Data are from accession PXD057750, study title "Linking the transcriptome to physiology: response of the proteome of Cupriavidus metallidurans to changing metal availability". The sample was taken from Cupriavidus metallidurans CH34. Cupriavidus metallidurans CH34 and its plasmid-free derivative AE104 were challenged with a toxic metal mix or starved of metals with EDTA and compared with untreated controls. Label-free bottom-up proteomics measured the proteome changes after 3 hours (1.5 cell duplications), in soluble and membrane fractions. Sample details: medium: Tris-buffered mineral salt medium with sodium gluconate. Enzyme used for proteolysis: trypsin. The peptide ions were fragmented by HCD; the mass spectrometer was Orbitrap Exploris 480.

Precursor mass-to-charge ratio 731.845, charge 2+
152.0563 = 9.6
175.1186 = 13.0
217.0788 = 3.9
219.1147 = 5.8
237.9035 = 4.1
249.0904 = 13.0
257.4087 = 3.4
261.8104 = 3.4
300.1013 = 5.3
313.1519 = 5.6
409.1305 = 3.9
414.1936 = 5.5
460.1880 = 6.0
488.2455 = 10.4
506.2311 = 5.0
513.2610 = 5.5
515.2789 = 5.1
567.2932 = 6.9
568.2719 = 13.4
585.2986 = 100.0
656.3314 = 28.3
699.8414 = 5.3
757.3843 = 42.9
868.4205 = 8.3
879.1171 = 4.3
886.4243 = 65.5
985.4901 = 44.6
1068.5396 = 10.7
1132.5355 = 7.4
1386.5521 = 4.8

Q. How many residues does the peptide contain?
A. Residues: 14.

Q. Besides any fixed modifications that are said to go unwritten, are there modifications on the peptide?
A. Yes, namely oxidation on M5.

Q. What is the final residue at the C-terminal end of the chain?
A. Arginine (R).

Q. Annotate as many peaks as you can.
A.
175.1186	y1 +R
488.2455	y4 +PSE
585.2986	y5 +P
656.3314	y6 +A
757.3843	y7 +T
886.4243	y8 +E
985.4901	y9 +V
1132.5355	y10 +M(+15.99)
567.2932	y5-H2O
568.2719	y5-NH3
868.4205	y8-H2O
313.1519	b4-H2O
460.1880	b5-H2O
699.8414	p-CH4SO++
249.0904	int(TM(+15.99))

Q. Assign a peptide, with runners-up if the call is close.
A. AASTM(+15.99)VETAPPSER [almost certain, 99%]

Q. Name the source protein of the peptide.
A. Uncharacterized protein (Rmet_1021, Q1LPL9), residues 44 to 57.

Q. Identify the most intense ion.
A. The peak at m/z 585.2986 is assigned to y5, which represents the last 5 residues (PPSER), charge 1+.

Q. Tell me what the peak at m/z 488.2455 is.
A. What appears at m/z 488.2455 is y4, namely the last 4 residues (PSER), charge 1+.

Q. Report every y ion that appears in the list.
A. y1, y4, y5, y6, y7, y8, y9 and y10.